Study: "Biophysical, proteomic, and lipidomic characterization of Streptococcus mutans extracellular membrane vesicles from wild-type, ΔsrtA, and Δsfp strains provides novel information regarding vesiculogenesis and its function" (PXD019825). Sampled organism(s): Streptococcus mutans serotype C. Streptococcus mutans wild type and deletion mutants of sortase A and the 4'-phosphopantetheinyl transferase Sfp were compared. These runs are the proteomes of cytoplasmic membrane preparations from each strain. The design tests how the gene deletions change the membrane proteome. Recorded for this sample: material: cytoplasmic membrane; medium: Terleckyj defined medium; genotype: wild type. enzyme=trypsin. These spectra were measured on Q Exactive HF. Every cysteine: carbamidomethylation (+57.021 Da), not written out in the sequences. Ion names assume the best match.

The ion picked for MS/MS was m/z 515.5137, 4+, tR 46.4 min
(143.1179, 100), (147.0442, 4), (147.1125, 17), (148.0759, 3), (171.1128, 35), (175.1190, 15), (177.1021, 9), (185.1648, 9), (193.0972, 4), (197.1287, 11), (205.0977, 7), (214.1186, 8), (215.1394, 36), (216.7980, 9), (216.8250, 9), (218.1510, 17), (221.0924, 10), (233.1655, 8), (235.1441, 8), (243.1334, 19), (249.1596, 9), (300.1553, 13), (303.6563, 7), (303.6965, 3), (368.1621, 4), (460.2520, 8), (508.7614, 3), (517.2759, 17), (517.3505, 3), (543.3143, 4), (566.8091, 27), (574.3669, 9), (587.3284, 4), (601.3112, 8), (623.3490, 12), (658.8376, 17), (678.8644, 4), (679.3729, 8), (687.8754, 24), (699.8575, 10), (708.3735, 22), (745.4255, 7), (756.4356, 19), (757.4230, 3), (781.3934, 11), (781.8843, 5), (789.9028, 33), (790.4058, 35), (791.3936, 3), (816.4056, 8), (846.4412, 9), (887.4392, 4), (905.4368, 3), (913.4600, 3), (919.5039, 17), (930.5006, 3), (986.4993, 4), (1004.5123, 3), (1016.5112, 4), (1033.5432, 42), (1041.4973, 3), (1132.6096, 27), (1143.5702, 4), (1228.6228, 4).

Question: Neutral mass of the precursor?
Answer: Evaluating 4 × (m/z − 1.00728) gives 2058.026 Da.

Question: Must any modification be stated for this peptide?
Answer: No, none to report.

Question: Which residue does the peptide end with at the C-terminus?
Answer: That is arginine (R).

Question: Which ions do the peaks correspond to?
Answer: 175.1190 y1, 193.0972 a2, 221.0924 b2, 368.1621 b3, 517.3505 y4, 574.3669 y5, 658.8376 y12++, 699.8575 y13-NH3++, 708.3735 y13++, 745.4255 y7, 781.3934 y14-NH3++, 789.9028 y14++, 790.4058 y14++ isotope, 846.4412 y15++, 930.5006 y9

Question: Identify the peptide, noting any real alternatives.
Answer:
1) YGFIYVDRDNAGNGTLKR: 0.99

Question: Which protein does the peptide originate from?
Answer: 6-phospho-beta-glucosidase (ascB, Q8DU50), residues 441 to 458.

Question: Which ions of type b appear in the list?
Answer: b2 and b3.

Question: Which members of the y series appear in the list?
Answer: y1, y4, y5, y7, y9, y12, y13, y14 and y15.

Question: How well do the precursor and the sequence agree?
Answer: The m/z should be 515.5143 in theory, so the error is -1.3 ppm.